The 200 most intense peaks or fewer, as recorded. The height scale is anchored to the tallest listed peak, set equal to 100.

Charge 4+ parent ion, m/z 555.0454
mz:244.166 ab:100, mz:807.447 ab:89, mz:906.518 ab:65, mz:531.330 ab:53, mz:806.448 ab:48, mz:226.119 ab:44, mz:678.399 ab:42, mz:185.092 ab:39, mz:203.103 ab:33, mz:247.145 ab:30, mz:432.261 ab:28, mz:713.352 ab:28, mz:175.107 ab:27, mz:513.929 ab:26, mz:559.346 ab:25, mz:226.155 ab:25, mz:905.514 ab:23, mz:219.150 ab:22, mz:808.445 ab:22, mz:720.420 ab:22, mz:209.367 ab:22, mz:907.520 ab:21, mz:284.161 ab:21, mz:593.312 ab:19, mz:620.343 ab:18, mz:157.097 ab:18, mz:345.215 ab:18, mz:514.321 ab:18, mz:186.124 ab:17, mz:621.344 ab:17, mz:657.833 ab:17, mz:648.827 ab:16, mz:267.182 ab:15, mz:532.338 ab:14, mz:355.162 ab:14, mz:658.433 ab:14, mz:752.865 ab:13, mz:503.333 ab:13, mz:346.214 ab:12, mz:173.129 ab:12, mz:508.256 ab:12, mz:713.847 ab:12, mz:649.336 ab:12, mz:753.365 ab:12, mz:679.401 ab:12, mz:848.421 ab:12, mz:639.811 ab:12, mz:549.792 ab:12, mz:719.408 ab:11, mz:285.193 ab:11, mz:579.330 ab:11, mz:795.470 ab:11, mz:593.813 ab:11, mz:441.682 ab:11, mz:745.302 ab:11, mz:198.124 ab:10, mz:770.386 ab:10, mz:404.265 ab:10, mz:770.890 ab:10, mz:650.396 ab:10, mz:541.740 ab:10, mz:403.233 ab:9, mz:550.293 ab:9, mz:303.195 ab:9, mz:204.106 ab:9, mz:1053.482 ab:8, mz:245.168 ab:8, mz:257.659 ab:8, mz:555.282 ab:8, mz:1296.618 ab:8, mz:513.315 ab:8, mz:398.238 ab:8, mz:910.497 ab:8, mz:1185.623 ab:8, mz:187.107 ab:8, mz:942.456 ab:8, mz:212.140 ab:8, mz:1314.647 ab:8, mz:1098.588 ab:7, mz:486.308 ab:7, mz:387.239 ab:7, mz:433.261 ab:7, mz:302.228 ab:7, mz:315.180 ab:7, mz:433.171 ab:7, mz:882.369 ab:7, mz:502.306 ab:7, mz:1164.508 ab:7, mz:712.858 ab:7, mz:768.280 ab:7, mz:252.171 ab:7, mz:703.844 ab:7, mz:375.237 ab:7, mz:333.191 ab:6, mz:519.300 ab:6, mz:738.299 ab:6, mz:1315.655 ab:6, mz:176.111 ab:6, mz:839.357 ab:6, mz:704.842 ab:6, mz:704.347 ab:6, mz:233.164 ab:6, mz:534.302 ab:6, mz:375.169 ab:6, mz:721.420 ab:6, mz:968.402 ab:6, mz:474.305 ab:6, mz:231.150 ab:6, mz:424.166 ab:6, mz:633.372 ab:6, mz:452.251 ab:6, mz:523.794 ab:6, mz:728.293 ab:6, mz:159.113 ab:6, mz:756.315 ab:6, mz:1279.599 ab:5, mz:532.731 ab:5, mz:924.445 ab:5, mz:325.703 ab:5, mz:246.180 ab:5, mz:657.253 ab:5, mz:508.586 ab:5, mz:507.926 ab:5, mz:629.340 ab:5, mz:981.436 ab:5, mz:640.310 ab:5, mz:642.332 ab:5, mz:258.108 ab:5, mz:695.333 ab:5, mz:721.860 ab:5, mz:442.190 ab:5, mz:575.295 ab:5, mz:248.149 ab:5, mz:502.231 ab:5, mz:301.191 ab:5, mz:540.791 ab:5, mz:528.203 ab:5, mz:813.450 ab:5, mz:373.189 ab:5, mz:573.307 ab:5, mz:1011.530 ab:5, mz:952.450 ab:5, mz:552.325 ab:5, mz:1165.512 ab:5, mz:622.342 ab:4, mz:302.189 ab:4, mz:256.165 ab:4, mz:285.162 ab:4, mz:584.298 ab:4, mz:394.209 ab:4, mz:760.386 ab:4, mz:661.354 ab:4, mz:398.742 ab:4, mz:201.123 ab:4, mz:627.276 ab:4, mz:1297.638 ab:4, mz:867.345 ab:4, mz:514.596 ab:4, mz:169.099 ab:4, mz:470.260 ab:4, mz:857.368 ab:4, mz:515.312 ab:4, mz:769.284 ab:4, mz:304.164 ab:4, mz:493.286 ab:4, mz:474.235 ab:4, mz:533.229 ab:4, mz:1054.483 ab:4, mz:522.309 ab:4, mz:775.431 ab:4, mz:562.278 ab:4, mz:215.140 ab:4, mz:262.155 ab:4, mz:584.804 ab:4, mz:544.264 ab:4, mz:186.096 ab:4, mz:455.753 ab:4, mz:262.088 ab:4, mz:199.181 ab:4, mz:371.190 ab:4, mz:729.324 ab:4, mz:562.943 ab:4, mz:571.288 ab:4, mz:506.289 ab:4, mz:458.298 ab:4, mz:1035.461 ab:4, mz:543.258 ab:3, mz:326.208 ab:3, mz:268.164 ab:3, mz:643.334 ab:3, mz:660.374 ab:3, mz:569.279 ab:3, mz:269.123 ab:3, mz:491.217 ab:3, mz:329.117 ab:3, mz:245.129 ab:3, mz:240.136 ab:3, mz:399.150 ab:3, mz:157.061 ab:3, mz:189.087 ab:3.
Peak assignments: y2 +PK = 244.166, y3 +T = 345.215, y4 +L = 458.298, y5 +T = 559.346, y7 +HV = 795.470, y7(2+) = 398.238, y8 +D = 910.497, y8(2+) = 455.753, y9 +T = 1011.530, y10 +S = 1098.588, y10(2+) = 549.792, y11 +S = 1185.623, y11(2+) = 593.312, y12 +E = 1314.647, y12(2+) = 657.833, y13(2+) +Q = 721.860, y14(2+) +P = 770.386, y14(3+) = 513.929, y15(3+) +F = 562.943, b2 +GK = 186.124, b3 +V = 285.193, b4 +F = 432.261, b5 +V = 531.330, b6 +F = 678.399, b8(2+) +PQ = 452.251, y2-H2O = 226.155, y10-H2O(2+) = 540.791, y11-H2O(2+) = 584.298, y12-H2O = 1296.618, y12-NH3 = 1297.638, y12-H2O(2+) = 648.827, y13-H2O(2+) = 712.858, y13-NH3(2+) = 713.352, b2-NH3 = 169.099, b3-H2O = 267.182, b3-NH3 = 268.164, b5-H2O = 513.315, b5-NH3(2+) = 257.659, b9-NH3(2+) = 508.256, a4 = 404.265, a5 = 503.333, internal-VFV = 346.214, internal-PQE = 355.162, internal-FPQ = 373.189, internal-KVF = 375.237, internal-PQES = 442.190, internal-KVFV = 474.305, internal-FPQE = 502.231, y2 isotope = 245.168, y7(2+) isotope = 398.742, b4 isotope = 433.261, b5 isotope = 532.338, y10(2+) isotope = 550.293, y11-H2O(2+) isotope = 584.804, y11(2+) isotope = 593.813, b6 isotope = 679.401, y13-NH3(2+) isotope = 713.847, y14(2+) isotope = 770.890, y12 isotope = 1315.655
Suggested sequence: GKVFVFPQESSTDHVTLTPK
Probability correct: 99%
Lower-ranked matches: none in contention
Modifications: none
Molecular formula: C101H157N25O31
Intensity explained: 37%
Bonds covered: 16 of 19
Order not fixed by the main ion series: G1-K2, H14-V15, P19-K20
Another precursor seems to contribute: TTVSVTC[+57.0215]LVK, 2+, precursor 554.31. Ions: b2 = 203.103, y2 = 246.180, y4 = 519.300, y5 = 620.343, y6 = 719.408, y7 = 806.448, y8 = 905.514

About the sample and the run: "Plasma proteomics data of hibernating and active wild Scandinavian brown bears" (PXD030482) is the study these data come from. Taxon: Ursus arctos arctos. Plasma proteomics of wild subadult Scandinavian brown bears sampled during hibernation (winter) and in the active state (summer). Paired winter and summer samples from the same bears allow identification of proteins linked to hibernation physiology. EDTA plasma denatured with deoxycholate, reduced, alkylated, 50K MWCO filtration, permeate trypsin digested, StageTip desalted; nanoLC (C18, 60 min gradient) Q Exactive HF, data-dependent top-20 HCD, positive mode. Sample conditions: material: blood plasma (EDTA); extract: 50K MWCO filter permeate. The digestion used trypsin. Instrument: Q Exactive HF (fragmentation by HCD).